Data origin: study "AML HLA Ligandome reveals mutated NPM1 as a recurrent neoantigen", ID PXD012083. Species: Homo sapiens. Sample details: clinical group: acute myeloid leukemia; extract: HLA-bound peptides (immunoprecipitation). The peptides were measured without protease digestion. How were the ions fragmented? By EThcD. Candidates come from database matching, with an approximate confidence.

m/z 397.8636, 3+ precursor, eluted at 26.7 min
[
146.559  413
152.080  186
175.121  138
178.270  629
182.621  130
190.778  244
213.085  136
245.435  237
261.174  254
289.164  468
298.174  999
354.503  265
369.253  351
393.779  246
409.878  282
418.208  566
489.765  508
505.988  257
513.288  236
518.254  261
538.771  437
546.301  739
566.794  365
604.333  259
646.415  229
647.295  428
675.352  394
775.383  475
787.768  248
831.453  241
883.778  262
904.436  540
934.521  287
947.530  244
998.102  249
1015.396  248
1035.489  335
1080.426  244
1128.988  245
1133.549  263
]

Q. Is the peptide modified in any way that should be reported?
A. The answer is no.

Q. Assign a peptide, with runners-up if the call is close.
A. RDEKERFDP
Conf.: 99%
Alternatives: none in contention

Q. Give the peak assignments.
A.
mz,ion
213.085,y2-H2O
289.164,c2
418.208,c3
489.765,c7²⁺
518.254,z4
538.771,b8²⁺
546.301,c4
647.295,z5
675.352,c5
775.383,z6
831.453,c6
904.436,z7
1035.489,y8

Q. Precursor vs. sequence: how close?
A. Calculation gives m/z 397.8633, hence an error of +0.8 ppm.

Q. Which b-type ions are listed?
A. b8.

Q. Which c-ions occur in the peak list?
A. c2, c3, c4, c5, c6 and c7.